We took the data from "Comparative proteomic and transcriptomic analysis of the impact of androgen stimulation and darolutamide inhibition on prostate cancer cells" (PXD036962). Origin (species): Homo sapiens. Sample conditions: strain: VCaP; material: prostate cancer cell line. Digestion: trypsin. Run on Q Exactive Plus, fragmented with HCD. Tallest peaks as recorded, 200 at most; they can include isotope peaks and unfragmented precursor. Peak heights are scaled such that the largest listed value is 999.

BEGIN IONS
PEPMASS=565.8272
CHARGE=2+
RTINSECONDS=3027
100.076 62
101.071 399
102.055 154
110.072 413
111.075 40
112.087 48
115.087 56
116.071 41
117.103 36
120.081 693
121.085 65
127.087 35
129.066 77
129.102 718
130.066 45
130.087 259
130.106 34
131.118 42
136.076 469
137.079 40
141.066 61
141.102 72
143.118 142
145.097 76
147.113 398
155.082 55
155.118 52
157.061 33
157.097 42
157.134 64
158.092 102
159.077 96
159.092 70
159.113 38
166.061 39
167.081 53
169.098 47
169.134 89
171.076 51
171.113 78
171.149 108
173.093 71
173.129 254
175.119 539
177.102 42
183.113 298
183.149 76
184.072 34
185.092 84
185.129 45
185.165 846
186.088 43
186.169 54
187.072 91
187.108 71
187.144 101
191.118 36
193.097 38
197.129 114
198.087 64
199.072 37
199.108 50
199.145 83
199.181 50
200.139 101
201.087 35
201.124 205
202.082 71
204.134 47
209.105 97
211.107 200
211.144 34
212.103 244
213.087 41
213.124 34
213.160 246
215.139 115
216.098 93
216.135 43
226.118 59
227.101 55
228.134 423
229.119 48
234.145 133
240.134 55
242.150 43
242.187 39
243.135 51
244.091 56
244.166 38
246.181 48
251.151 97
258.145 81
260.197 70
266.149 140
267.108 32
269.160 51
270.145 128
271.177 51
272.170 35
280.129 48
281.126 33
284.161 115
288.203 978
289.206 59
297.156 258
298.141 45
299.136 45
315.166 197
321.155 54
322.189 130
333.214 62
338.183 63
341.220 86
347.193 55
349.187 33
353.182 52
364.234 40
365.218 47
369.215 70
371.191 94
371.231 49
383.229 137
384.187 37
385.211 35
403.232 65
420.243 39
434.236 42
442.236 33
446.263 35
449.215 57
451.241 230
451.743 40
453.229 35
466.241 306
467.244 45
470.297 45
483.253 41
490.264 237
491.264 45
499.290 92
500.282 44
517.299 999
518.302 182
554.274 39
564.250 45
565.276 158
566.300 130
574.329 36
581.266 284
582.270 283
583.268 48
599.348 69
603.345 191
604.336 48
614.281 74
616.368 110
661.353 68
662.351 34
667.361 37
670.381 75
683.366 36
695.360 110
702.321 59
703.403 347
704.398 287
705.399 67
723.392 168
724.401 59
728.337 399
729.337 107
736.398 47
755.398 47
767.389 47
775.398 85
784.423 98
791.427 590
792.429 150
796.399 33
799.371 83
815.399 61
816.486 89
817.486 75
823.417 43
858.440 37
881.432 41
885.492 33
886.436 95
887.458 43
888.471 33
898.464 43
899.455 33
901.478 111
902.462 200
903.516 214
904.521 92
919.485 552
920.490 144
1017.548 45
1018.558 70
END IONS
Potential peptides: {"LNSLSVPSVSK": "confident, 99%"}
Modified residues: none; Matched intensity: 23%; Bond coverage: 9 of 10; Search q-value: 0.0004; Organism: Homo sapiens; Precursor neutral mass: 1129.640 Da; Order not shown by the fragments: L1-N2
Peak assignments: 517.299 = y5, 129.102 = y1-H2O, 228.134 = b2, 147.113 = y1, 703.403 = y7, 130.087 = y1-NH3, 297.156 = b3-H2O, 903.516 = y9, 211.107 = b2-NH3, 315.166 = b3, 518.302 = y5+i, 266.149 = int SVP-H2O, 383.229 = int VPSV, 234.145 = y2, 284.161 = int SVP, 616.368 = y6, 200.139 = a2, 371.191 = int SVPS, 904.521 = y9+i, 499.290 = y5-H2O, 816.486 = y8, 817.486 = y8+i, 333.214 = y3, 298.141 = b3-NH3, 216.135 = y2-H2O, 420.243 = y4, 130.106 = y1-H2O+i
Probably mixed in: AHLMEIQVNGGTVAEK (3+, m/z 566.30): 209.105 = b2, 322.189 = b3, 347.193 = y3, 446.263 = y4, 453.229 = b4, 582.270 = b5, 661.353 = y7, 695.360 = b6, 775.398 = y8, 823.417 = b7